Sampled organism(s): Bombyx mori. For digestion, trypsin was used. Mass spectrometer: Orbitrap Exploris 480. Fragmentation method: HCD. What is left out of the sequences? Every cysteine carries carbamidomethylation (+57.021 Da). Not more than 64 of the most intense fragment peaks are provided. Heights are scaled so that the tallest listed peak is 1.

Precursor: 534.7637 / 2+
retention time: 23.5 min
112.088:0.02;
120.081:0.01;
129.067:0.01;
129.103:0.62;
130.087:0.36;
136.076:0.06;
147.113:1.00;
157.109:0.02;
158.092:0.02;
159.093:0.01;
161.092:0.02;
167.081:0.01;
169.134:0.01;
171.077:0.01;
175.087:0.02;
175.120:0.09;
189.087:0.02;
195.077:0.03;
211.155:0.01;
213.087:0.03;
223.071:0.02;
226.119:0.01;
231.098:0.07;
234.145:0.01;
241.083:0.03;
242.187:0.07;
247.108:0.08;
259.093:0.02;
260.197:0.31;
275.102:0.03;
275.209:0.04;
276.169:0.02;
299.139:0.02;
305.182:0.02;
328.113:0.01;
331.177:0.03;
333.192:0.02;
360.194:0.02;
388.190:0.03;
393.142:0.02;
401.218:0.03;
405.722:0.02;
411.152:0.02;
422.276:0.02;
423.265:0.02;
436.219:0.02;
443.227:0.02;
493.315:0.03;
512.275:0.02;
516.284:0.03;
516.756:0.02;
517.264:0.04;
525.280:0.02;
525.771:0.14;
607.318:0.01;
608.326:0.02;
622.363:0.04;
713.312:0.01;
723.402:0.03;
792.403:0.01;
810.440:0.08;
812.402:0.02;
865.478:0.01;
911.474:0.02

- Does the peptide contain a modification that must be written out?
  No reportable modification.

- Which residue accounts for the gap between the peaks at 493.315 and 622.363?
  The gap equals 129.048 and corresponds to glutamate (E), which has a residue mass of 129.043.

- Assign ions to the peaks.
  * 147.113 = y1
* 275.209 = y2
* 422.276 = y3
* 493.315 = y4
* 622.363 = y5
* 723.402 = y6
* 810.440 = y7
* 405.722 = y7(2+)
* 259.093 = b2
* 129.103 = y1-H2O
* 130.087 = y1-NH3
* 241.083 = b2-H2O
* 328.113 = b3-H2O
* 231.098 = a2
* 161.092 = internal ST-CO
* 171.077 = internal ST-H2O
* 189.087 = internal ST
* 276.169 = internal FK
* 120.081 = immonium F

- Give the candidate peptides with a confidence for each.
  EESTEAFKK (prob. 99%)

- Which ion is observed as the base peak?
  The identity of the m/z 147.113 peak is y1: the last residue (K), charge 1+.

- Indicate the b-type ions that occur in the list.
  b2.

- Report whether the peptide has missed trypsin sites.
  The peptide has 1, after K8.